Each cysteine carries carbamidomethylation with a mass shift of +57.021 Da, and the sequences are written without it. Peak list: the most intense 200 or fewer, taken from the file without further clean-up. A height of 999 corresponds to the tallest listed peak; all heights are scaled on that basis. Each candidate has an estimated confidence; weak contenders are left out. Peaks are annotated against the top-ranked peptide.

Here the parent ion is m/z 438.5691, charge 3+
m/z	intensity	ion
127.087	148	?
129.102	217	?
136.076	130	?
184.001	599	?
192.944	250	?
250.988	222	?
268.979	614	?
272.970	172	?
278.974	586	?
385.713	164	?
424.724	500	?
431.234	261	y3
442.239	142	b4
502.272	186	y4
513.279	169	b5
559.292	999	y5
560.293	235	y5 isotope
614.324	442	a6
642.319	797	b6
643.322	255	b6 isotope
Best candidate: GRLDAELGAQQR (0.99)
Modified residues: none
Error: +0.5 ppm
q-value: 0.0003
Observed mass: 1312.685 Da
Residues whose order the peaks leave open: G1-D4, Q10-R12

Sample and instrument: Sample source (organism): Homo sapiens. Sample details: extract: immunoprecipitation of PFN1. For digestion, trypsin was used. Acquisition details: instrument Q Exactive, fragmentation HCD.